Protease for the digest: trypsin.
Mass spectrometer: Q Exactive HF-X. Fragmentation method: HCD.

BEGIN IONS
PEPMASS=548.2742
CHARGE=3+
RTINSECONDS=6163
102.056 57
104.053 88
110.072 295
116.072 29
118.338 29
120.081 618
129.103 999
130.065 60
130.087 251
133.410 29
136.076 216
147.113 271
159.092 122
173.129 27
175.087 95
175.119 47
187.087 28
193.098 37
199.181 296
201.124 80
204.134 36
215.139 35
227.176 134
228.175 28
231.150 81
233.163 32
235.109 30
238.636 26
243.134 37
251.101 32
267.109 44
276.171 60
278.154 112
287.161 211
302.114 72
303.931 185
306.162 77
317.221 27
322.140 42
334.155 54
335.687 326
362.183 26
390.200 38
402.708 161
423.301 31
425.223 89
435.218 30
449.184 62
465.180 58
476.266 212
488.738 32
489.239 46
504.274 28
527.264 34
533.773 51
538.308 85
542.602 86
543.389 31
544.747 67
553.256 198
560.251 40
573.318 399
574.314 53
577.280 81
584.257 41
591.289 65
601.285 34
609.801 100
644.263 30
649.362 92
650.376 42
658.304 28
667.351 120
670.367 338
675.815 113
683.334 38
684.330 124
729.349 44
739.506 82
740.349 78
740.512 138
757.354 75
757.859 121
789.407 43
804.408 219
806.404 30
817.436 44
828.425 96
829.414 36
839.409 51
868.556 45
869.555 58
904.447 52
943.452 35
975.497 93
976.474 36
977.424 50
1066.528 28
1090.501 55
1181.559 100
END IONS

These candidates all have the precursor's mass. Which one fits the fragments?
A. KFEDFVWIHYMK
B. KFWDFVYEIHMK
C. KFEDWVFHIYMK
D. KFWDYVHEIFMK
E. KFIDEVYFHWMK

The peptide is KFWDYVHEIFMK (D). For the b and y ions, the match counts are 7 for A, 11 for B, 6 for C, 21 for D and 8 for E.

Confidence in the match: 99%
Fragment matches:
102.056,immonium E
104.053,immonium M
110.072,immonium H
120.081,immonium F
129.103,y1-H2O
130.087,y1-NH3
136.076,immonium Y
147.113,y1
159.092,immonium W
215.139,int. EI-CO
243.134,int. EI
267.109,int. HE
276.171,b2
278.154,y2
302.114,int. WD
306.162,int. FW-CO
334.155,int. FW
390.200,int. EIF
402.708,y6++
425.223,y3
449.184,int. FWD
465.180,int. WDY
488.738,b7++
527.264,int. HEIF
533.773,y8++
538.308,y4
542.602,p-NH3+++
544.747,b8-NH3++
553.256,b8++
560.251,b4-NH3
577.280,b4
591.289,y9++
601.285,b9-NH3++
609.801,b9++
667.351,y5
675.815,y10-NH3++
683.334,b10++
684.330,y10++
740.349,b5
757.859,y11++
804.408,y6
839.409,b6
976.474,b7
1181.559,y9
Probable co-eluting peptide: LLEPVLLLGK (2+), giving y2 204.134, b2 227.176, y3 317.221, y5 543.389, y7 739.506, y8 868.556